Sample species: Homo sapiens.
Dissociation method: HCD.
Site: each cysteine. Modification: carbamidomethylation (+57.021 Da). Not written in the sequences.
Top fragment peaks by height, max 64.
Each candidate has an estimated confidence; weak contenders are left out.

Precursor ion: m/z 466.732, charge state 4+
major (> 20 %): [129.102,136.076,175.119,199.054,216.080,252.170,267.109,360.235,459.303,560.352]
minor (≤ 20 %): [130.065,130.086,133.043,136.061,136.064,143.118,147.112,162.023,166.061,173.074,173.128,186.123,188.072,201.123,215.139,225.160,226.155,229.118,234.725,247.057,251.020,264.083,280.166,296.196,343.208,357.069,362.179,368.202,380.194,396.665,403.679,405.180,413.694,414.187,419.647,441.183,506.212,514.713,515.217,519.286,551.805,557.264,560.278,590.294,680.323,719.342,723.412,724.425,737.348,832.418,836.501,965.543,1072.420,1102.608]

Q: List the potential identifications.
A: CMEDLIHEIYTVGKR
Est. probability: 99%

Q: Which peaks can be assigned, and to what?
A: 175.119 y1 | 360.235 y3 | 459.303 y4 | 560.352 y5 | 723.412 y6 | 836.501 y7 | 965.543 y8 | 1102.608 y9 | 551.805 y9^2 | 368.202 y9^3 | 514.713 b8^2 | 343.208 y3-NH3 | 441.183 b7-H2O^2 | 133.043 a1 | 264.083 a2 | 173.128 internal-TV-CO | 186.123 internal-GK | 201.123 internal-TV | 229.118 internal-DL | 267.109 internal-HE | 362.179 internal-IHE-H2O | 380.194 internal-IHE | 136.076 imm Y | 515.217 b8^2 M+1

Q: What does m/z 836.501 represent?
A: m/z 836.501 represents y7, namely the last 7 residues (IYTVGKR), charge 1+.

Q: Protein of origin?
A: Large ribosomal subunit protein uL30 (RPL7, P18124), residues 186 to 200.

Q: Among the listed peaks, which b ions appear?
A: b8.

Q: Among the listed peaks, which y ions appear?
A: y1, y3, y4, y5, y6, y7, y8 and y9.